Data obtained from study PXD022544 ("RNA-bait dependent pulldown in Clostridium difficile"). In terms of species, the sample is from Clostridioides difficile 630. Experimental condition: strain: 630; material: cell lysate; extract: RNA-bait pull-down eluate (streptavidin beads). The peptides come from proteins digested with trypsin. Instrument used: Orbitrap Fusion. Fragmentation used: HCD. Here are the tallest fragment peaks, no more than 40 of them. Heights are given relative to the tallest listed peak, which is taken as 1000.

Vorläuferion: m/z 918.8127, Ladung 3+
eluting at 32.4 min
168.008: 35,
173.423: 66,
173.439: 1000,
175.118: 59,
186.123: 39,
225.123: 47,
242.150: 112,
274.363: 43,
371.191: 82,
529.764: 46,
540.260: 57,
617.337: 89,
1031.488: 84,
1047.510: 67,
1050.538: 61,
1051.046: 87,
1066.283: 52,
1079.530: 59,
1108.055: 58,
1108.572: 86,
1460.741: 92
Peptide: IQEVANGLGLGEIGLDKDVTDLSGGQR, probability 90%
Monoisotopic mass: 2753.4196 Da | Mass error: -1.2 ppm | Share of listed intensity explained: 30% | Cleavages seen: 7 of 26 | From protein: ABC-type transport system, ATP-binding protein (CD630_07850, Q189Y0) | Protein positions: 140-166 | Organism: Clostridioides difficile | Measured neutral mass: 2753.416 Da
What each peak is: y1 = 175.118; b2-17 = 225.123; b2 = 242.150; b3 = 371.191; y6 = 617.337; y10 = 1047.510; y21^2+ = 1050.538; y21^2+ M+1 = 1051.046; y14 = 1460.741